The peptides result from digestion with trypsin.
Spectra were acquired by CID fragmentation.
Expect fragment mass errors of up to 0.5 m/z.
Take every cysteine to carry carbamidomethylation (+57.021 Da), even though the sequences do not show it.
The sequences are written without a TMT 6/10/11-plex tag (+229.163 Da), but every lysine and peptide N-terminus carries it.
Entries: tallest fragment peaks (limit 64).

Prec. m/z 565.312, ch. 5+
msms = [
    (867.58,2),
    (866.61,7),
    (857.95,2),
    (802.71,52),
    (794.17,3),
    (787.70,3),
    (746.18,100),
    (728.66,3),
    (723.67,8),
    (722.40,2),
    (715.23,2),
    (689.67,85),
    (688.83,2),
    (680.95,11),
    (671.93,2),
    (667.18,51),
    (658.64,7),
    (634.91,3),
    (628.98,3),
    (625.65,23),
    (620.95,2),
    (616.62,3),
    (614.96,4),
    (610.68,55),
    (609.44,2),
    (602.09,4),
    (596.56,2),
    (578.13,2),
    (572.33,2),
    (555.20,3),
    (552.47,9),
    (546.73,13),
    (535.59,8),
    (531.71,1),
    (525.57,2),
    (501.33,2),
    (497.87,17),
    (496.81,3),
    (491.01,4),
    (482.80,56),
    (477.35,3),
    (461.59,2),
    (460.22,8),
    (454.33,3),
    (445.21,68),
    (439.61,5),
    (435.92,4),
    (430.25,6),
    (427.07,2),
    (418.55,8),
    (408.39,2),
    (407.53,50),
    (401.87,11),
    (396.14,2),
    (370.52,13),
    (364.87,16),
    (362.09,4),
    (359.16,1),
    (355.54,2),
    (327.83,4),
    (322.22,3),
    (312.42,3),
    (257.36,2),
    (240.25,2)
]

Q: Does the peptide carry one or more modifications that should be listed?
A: No, there is none to report.

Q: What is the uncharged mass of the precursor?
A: 2821.524 Da [(m/z − 1.00728) × 5].

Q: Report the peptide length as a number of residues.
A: 21 residues long.

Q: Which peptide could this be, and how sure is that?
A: HLEILQQQLLQEQAMLLHDHR
Confidence: 0.99

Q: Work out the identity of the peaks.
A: y10 2+ 625.65, y11 2+ 689.67, y12 2+ 746.18, y12 3+ 497.87, y13 2+ 802.71, y14 2+ 866.61, b7 2+ 546.73, b8 2+ 610.68, b9 2+ 667.18, b10 2+ 723.67, b11 2+ 787.70

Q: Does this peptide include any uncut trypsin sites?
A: Count: 0.

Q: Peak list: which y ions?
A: y10, y11, y12, y13 and y14.

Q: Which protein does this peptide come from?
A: Mitogen-activated protein kinase kinase kinase kinase 4 (Map4k4, P97820), residues 477 to 497.

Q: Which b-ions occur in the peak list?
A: b7, b8, b9, b10 and b11.